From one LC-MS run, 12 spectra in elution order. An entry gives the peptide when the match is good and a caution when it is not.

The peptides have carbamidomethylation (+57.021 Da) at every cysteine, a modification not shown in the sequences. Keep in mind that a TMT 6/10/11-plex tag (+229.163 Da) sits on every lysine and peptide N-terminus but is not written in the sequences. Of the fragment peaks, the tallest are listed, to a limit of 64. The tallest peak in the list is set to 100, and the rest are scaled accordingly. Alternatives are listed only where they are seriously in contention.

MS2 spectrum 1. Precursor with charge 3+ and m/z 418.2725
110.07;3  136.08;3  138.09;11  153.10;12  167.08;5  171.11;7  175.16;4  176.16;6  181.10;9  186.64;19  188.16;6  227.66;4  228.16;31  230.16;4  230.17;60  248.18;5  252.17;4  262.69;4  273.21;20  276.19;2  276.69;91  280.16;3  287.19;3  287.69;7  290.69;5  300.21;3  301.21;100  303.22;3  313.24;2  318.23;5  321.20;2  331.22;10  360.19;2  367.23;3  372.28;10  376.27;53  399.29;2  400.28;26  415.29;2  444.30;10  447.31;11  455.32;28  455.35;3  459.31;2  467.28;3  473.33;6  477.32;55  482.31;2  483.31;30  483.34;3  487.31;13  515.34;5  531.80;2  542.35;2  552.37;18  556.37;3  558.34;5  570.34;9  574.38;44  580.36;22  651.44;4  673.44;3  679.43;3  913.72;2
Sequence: AVT[Dehydrated]PVPTK, probable
Formula: C53[13C]8H103N11[15N]2O14 | Cleavages seen: 7 of 7 | Order not shown by the fragments: none
Ions assigned: 153.10 -> int T[Dehydrated]P-CO, 181.10 -> int T[Dehydrated]P, 230.16 -> y2-H2O²⁺, 230.17 -> whole tag, 273.21 -> a1, 280.16 -> int VT[Dehydrated]P, 287.69 -> y3²⁺, 301.21 -> b1, 372.28 -> a2, 376.27 -> y1, 400.28 -> b2, 455.32 -> a3, 459.31 -> y2-H2O, 477.32 -> y2, 483.31 -> b3, 552.37 -> a4, 556.37 -> y3-H2O, 574.38 -> y3, 580.36 -> b4, 651.44 -> a5, 673.44 -> y4, 679.43 -> b5

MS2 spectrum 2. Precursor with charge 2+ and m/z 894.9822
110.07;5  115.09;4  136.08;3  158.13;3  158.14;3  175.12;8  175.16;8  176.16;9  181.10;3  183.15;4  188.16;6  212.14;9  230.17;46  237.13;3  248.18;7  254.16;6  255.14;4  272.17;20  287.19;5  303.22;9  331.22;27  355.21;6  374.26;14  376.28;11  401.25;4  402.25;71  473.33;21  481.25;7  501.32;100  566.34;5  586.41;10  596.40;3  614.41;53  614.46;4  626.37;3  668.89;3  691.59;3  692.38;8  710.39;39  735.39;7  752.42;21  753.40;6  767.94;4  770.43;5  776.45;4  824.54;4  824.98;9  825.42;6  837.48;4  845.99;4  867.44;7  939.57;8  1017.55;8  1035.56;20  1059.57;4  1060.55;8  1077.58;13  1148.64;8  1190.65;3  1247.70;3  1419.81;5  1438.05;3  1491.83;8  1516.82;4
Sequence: TAVIPIN[Deamidated]GS[Phospho]PRTPR, probable
Formula: C72[13C]4H131N21[15N]O25P | Cleavages seen: 9 of 13 | Order not shown by the fragments: P5-I6, G8-S9, P10-T12
Ions assigned: 175.12 -> y1, 230.17 -> whole tag, 254.16 -> y2-H2O, 255.14 -> y2-NH3, 272.17 -> y2, 303.22 -> a1, 331.22 -> b1, 355.21 -> y3-H2O, 374.26 -> a2, 402.25 -> b2, 473.33 -> a3, 501.32 -> b3, 586.41 -> a4, 596.40 -> b4-H2O, 614.41 -> b4, 626.37 -> y5, 752.42 -> y7-H3PO4, 824.54 -> b6, 845.99 -> parent-H3PO4²⁺, 867.44 -> y8-H3PO4, 939.57 -> b7, 1077.58 -> y10-H3PO4, 1419.81 -> b12-H3PO4

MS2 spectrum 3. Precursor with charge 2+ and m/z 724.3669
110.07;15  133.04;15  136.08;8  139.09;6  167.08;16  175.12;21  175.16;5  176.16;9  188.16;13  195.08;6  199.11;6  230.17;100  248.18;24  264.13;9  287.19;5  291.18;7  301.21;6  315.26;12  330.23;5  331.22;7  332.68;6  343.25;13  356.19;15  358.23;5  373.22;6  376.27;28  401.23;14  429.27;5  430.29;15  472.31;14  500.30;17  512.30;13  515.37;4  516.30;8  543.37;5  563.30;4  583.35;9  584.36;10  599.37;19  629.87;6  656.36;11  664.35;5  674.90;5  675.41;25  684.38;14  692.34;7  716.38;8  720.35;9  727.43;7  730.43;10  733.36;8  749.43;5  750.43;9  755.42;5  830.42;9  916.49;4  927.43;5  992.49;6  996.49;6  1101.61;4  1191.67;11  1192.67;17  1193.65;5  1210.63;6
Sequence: ISICS[Phospho]SDK, outside chance; or ISICSS[Phospho]DK, outside chance
The fragments leave the site open.
Ions assigned under the best match: 133.04 -> immonium C(cam), 230.17 -> whole tag, 315.26 -> a1, 343.25 -> b1, 376.27 -> y1, 430.29 -> b2, 515.37 -> a3, 543.37 -> b3

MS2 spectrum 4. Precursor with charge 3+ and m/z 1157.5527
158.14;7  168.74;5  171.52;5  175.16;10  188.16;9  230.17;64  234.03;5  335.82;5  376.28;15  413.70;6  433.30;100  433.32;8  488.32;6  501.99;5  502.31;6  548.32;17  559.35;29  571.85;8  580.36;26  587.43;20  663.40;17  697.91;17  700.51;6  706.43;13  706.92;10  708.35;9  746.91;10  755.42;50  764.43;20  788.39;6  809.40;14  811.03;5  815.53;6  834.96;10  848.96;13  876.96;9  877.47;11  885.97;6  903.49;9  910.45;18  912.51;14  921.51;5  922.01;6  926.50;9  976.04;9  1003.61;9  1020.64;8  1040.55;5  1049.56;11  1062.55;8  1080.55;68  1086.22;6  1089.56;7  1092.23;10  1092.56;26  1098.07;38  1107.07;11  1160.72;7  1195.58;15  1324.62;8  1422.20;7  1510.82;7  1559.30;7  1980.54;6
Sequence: KLSSERPS[Phospho]SDGEGVVENGIT[Phospho]TCN[Deamidated]GK selected as M+1, probable
Formula: C129[13C]12H238N35[15N]3O56P2S | Cleavages seen: 9 of 24 | Order not shown by the fragments: S3-E5, P7-T20
Ions assigned: 230.17 -> whole tag, 376.28 -> y1, 433.30 -> y2, 502.31 -> b5²⁺, 548.32 -> y3, 571.85 -> b6-NH3²⁺, 580.36 -> b6²⁺, 587.43 -> b1, 663.40 -> b8-H3PO4²⁺, 700.51 -> b2, 706.92 -> b9-H3PO4²⁺, 708.35 -> y4, 764.43 -> b10-H3PO4²⁺, 809.40 -> y5, 885.97 -> b13-H3PO4²⁺, 1003.61 -> b5, 1049.56 -> b16-H3PO4²⁺, 1062.55 -> y8-H3PO4

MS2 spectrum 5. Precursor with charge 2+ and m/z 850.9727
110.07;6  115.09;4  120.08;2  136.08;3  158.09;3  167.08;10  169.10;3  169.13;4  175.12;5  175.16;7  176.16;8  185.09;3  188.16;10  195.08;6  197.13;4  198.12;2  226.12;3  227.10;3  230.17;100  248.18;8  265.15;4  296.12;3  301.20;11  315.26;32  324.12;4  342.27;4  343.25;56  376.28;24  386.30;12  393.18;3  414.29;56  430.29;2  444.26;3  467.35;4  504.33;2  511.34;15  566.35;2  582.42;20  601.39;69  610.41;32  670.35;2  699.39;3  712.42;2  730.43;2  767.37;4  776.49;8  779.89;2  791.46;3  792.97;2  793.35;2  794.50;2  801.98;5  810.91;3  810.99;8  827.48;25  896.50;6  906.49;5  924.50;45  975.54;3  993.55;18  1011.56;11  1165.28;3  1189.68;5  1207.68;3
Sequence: LAPVPS[Phospho]PEPQK, secure
Formula: C69[13C]8H128N15[15N]2O23P | Cleavages seen: 9 of 10 | Order not shown by the fragments: P5-S6
Ions assigned: 169.10 -> int AP, 169.13 -> int PV-CO, 197.13 -> int PV, 198.12 -> int PQ-CO, 226.12 -> int PQ, 227.10 -> int PE, 230.17 -> whole tag, 315.26 -> a1, 343.25 -> b1, 376.28 -> y1, 386.30 -> a2, 414.29 -> b2, 504.33 -> y2, 511.34 -> b3, 582.42 -> a4, 601.39 -> y3, 610.41 -> b4, 712.42 -> y4-H2O, 730.43 -> y4, 776.49 -> b6-H3PO4, 801.98 -> parent-H3PO4²⁺, 827.48 -> y5, 896.50 -> y6-H3PO4, 993.55 -> y7-H3PO4, 1189.68 -> y9-H3PO4

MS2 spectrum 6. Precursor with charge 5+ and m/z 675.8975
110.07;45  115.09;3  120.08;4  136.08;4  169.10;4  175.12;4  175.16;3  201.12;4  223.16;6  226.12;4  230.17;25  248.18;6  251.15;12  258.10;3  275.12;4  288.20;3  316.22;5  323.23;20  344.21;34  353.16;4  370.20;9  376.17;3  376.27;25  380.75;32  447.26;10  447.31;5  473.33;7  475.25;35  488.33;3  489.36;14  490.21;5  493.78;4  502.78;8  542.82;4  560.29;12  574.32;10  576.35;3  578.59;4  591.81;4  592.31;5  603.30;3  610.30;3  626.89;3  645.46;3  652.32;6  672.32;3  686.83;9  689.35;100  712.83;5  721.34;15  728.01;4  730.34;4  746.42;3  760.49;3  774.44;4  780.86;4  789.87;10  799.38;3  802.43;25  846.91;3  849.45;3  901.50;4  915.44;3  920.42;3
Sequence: NMVDLVNTHHLHS[Phospho]S[Phospho]S[Phospho]DDEDDRLK, uncertain; or NMVDLVNT[Phospho]HHLHSS[Phospho]S[Phospho]DDEDDRLK, outside chance; or NMVDLVNT[Phospho]HHLHS[Phospho]SS[Phospho]DDEDDRLK, outside chance; or NMVDLVNT[Phospho]HHLHS[Phospho]S[Phospho]SDDEDDRLK, outside chance
The fragments leave the site open.
Ions assigned under the best match: 110.07 -> immonium H, 223.16 -> int HL-CO, 230.17 -> whole tag, 251.15 -> int HL, 275.12 -> int HH, 316.22 -> a1, 323.23 -> y3²⁺, 344.21 -> b1, 353.16 -> int NTH, 376.17 -> int THH, 376.27 -> y1, 380.75 -> y4²⁺, 447.26 -> a2, 475.25 -> b2, 489.36 -> y2, 490.21 -> int NTHH, 493.78 -> y6-H2O²⁺, 502.78 -> y6²⁺, 560.29 -> y7²⁺, 574.32 -> b3, 645.46 -> y3, 652.32 -> y9-H3PO4²⁺, 672.32 -> b4-NH3, 689.35 -> b4, 760.49 -> y4, 774.44 -> a5, 802.43 -> b5, 901.50 -> b6

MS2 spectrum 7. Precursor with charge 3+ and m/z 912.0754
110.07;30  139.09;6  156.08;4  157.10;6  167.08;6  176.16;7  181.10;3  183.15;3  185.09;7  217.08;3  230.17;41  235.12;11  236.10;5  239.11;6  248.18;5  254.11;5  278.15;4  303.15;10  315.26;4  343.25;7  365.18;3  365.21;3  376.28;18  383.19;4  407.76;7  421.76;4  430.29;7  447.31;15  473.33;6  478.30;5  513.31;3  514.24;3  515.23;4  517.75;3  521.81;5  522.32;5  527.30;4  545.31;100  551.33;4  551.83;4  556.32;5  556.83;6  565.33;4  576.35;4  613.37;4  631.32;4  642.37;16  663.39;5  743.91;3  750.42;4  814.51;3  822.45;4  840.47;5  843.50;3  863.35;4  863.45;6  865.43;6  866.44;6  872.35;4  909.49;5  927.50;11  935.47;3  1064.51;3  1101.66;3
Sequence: LSDPPTSPSS[Phospho]PSQM[Oxidation]MPHVQTHF selected as M+1, uncertain; or LSDPPTSPSSPS[Phospho]QM[Oxidation]MPHVQTHF selected as M+1, outside chance; or LSDPPTSPS[Phospho]SPSQMM[Oxidation]PHVQTHF selected as M+1, outside chance; or LSDPPTSPS[Phospho]SPSQM[Oxidation]MPHVQTHF selected as M+1, outside chance
The fragments leave the site open.
Ions assigned under the best match: 110.07 -> immonium H, 157.10 -> int SP-CO, 167.08 -> int SP-H2O, 185.09 -> int SP, 230.17 -> whole tag, 235.12 -> int PH, 239.11 -> int TH, 303.15 -> y2, 315.26 -> a1, 343.25 -> b1, 383.19 -> int PPTS, 430.29 -> b2, 514.24 -> y4-H2O, 515.23 -> y4-NH3, 527.30 -> b3-H2O, 545.31 -> b3, 631.32 -> y5, 642.37 -> b4, 822.45 -> b6-H2O, 840.47 -> b6, 865.43 -> y7, 866.44 -> y7 isotope, 909.49 -> b7-H2O, 927.50 -> b7

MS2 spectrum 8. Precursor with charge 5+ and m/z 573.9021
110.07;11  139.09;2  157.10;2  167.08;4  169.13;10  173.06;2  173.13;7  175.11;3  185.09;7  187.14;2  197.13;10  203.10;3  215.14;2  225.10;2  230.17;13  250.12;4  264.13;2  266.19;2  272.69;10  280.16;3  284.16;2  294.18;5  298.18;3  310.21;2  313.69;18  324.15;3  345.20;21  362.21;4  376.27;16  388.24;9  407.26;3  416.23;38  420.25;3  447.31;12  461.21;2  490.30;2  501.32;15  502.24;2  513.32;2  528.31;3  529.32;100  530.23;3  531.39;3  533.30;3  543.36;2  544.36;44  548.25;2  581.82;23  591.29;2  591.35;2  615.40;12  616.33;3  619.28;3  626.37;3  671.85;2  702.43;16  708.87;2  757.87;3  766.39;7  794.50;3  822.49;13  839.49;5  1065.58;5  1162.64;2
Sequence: QHGS[Phospho]NTFTVKAQPSDNAPAK, outside chance
Ions assigned: 110.07 -> immonium H, 230.17 -> whole tag, 272.69 -> y3²⁺, 376.27 -> y1, 447.31 -> y2, 544.36 -> y3, 615.40 -> y4, 1065.58 -> y16-NH3²⁺

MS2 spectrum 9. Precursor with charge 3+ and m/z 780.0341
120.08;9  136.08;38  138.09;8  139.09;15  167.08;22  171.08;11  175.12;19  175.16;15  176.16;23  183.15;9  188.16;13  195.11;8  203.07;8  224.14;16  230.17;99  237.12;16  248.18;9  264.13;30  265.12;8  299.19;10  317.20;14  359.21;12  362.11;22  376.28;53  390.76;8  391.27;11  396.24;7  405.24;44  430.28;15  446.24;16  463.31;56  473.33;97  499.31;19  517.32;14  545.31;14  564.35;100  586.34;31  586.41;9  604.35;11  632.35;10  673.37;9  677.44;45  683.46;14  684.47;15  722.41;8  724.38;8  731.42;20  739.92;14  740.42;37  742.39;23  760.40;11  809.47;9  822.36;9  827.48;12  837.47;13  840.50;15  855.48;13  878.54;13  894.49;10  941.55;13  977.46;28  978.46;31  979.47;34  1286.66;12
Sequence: SLSSS[Phospho]SIGS[Phospho]NSTYLTSK selected as M+1, outside chance; or SLSSS[Phospho]SIGSNS[Phospho]TYLTSK selected as M+1, outside chance; or SLSSSS[Phospho]IGS[Phospho]NSTYLTSK selected as M+1, outside chance; or SLSSS[Phospho]S[Phospho]IGSN[Deamidated]STYLTSK, outside chance
Ions assigned under the best match: 136.08 -> immonium Y, 230.17 -> whole tag, 317.20 -> b1, 376.28 -> y1, 430.28 -> b2, 463.31 -> y2, 499.31 -> b3-H2O, 517.32 -> b3, 564.35 -> y3, 586.34 -> b4-H2O, 604.35 -> b4, 673.37 -> b5-H3PO4, 677.44 -> y4, 760.40 -> b6-H3PO4, 840.50 -> y5, 941.55 -> y6

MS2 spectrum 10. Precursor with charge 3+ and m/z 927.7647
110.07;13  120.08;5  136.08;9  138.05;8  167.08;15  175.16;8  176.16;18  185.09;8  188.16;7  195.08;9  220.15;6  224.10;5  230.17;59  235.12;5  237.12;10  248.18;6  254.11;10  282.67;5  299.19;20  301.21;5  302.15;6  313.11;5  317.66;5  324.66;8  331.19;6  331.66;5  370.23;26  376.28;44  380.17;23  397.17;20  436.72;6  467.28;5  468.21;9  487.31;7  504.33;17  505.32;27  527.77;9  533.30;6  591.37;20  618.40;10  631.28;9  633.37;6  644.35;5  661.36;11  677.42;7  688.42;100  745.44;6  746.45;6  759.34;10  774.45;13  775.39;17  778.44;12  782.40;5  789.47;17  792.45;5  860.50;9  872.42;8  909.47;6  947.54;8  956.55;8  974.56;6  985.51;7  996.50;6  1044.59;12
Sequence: S[Phospho]PHQLLS[Phospho]PSSFS[Phospho]PSATPSQK, uncertain; or S[Phospho]PHQLLS[Phospho]PSS[Phospho]FSPSATPSQK, outside chance; or S[Phospho]PHQLLS[Phospho]PS[Phospho]SFSPSATPSQK, outside chance; or S[Phospho]PHQLLSPS[Phospho]SFS[Phospho]PSATPSQK, outside chance
The fragments leave the site open.
Ions assigned under the best match: 110.07 -> immonium H, 120.08 -> immonium F, 167.08 -> int PS-H2O, 185.09 -> int PS, 230.17 -> whole tag, 235.12 -> int PH, 331.19 -> b4-H3PO4²⁺, 376.28 -> y1, 380.17 -> b4²⁺, 397.17 -> b1, 436.72 -> b5²⁺, 487.31 -> y2-NH3, 504.33 -> y2, 527.77 -> b7-H3PO4²⁺, 533.30 -> b3-H3PO4, 591.37 -> y3, 631.28 -> b3, 661.36 -> b4-H3PO4, 688.42 -> y4, 759.34 -> b4, 774.45 -> b5-H3PO4, 789.47 -> y5, 860.50 -> y6, 872.42 -> b5, 947.54 -> y7, 985.51 -> b6, 1044.59 -> y8

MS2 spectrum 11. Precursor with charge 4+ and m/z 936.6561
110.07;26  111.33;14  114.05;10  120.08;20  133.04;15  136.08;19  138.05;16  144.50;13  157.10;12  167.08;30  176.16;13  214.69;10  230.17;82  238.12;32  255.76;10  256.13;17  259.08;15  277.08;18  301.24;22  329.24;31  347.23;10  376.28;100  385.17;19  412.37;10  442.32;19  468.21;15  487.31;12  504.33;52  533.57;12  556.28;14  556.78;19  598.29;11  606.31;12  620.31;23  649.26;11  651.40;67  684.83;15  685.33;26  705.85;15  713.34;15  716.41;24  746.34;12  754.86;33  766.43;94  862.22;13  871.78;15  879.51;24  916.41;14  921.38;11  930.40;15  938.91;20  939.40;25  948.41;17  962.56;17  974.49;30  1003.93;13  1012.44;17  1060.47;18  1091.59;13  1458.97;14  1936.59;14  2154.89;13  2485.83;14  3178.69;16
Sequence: VLSGNCNHQEGT[Phospho]SS[Phospho]DDELPSAEM[Oxidation]IDFQK selected as M+1, uncertain; or VLSGNCNHQEGT[Phospho]S[Phospho]SDDELPSAEM[Oxidation]IDFQK selected as M+1, uncertain; or VLSGNCNHQEGTS[Phospho]S[Phospho]DDELPSAEM[Oxidation]IDFQK selected as M+1, outside chance
The fragments leave the site open.
Ions assigned under the best match: 110.07 -> immonium H, 120.08 -> immonium F, 133.04 -> immonium C(cam), 230.17 -> whole tag, 238.12 -> int PSA-H2O, 256.13 -> int PSA, 259.08 -> int EM[Oxidation]-H2O, 277.08 -> int EM[Oxidation], 301.24 -> a1, 329.24 -> b1, 376.28 -> y1, 385.17 -> int PSAE, 442.32 -> b2, 487.31 -> y2-NH3, 504.33 -> y2, 556.28 -> b8²⁺, 556.78 -> b8²⁺ isotope, 620.31 -> b9²⁺, 651.40 -> y3, 684.83 -> b10²⁺, 685.33 -> b10²⁺ isotope, 705.85 -> y10²⁺, 713.34 -> b11²⁺, 754.86 -> b12-H3PO4²⁺, 766.43 -> y4, 879.51 -> y5, 974.49 -> b7, 1091.59 -> y7-CH4SO

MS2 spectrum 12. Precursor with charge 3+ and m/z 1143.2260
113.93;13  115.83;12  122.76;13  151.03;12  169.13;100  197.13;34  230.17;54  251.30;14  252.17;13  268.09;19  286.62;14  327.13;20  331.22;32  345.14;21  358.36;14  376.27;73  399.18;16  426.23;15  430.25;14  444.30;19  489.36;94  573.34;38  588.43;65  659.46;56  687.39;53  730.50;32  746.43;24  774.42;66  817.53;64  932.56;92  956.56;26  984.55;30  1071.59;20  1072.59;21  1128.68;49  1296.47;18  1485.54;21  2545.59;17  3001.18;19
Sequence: TLENSPISS[Phospho]CDTSDTEGPVPVN[Deamidated]SAAVLK, probable
Formula: C136[13C]8H238N33[15N]2O56PS | Cleavages seen: 15 of 27 | Order not shown by the fragments: P6-I7, S9-V19, P20-V21
Ions assigned: 169.13 -> int PV-CO, 197.13 -> int PV, 230.17 -> whole tag, 331.22 -> b1, 345.14 -> int N[Deamidated]SAA, 376.27 -> y1, 444.30 -> b2, 489.36 -> y2, 573.34 -> b3, 588.43 -> y3, 659.46 -> y4, 687.39 -> b4, 730.50 -> y5, 746.43 -> a5, 774.42 -> b5, 817.53 -> y6, 932.56 -> y7, 956.56 -> a7, 984.55 -> b7, 1071.59 -> b8, 1072.59 -> b8 isotope, 1128.68 -> y9

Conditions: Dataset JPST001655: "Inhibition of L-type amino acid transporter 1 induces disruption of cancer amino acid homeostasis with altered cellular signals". Sample source (organism): Homo sapiens. Sample conditions: material: biliary tract cancer cells; strain: KKU-100; time: 30 min; extract: Fe(III)-IMAC phosphopeptide enrichment. Digestion protease: trypsin. Spectra were acquired on Q Exactive.